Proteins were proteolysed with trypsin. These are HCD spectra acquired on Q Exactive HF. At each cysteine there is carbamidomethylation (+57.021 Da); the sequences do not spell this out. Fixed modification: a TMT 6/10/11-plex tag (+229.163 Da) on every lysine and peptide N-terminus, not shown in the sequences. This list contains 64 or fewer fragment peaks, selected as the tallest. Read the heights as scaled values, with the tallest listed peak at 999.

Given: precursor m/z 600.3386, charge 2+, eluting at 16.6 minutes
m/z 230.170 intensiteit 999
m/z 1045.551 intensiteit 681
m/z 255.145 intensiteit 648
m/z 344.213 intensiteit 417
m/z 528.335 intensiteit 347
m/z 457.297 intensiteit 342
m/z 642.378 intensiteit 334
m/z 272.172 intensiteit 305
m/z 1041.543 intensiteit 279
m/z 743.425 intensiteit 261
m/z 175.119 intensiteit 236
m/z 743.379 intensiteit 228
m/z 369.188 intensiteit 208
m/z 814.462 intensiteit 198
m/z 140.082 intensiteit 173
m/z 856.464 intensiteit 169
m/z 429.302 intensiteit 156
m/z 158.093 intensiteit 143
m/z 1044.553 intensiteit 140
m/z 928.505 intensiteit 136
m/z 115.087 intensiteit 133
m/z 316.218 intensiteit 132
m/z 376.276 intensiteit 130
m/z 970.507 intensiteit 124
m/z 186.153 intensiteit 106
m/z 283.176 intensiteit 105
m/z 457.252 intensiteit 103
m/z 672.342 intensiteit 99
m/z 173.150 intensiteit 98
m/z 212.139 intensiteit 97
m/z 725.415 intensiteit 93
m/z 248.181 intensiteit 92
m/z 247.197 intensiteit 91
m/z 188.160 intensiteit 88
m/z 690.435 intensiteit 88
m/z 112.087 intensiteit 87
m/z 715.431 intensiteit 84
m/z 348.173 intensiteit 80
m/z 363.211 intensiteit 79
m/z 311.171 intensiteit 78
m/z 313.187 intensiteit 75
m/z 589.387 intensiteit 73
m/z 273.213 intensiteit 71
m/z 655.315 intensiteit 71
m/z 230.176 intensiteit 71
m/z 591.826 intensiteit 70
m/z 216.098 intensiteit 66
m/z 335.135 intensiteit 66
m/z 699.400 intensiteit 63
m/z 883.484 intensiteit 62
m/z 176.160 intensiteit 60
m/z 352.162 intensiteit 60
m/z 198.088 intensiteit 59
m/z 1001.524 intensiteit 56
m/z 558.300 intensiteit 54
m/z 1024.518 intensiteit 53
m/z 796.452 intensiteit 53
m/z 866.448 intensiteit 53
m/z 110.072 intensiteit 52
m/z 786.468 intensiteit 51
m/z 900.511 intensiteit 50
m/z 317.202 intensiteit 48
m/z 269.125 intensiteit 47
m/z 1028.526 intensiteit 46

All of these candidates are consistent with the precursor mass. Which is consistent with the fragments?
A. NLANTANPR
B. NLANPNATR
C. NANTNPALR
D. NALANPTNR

A, sequence NLANTANPR. b and y ions with a match: 14 for A, 9 for B, 3 for C and 5 for D.

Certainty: firm
Annotated peaks:
mz,ion
112.087,Imm-R-NH3
158.093,y1-NH3
175.119,y1
198.088,NT-H2O internal
216.098,NT internal
230.170,whole tag
255.145,y2-NH3
272.172,y2
316.218,a1
344.213,b1
369.188,y3-NH3
429.302,a2
457.252,y4
457.297,b2
528.335,b3
558.300,y5
591.826,p-NH3++
642.378,b4
655.315,y6-NH3
672.342,y6
715.431,a5
725.415,b5-H2O
743.379,y7
743.425,b5
786.468,a6
796.452,b6-H2O
814.462,b6
856.464,y8
900.511,a7
928.505,b7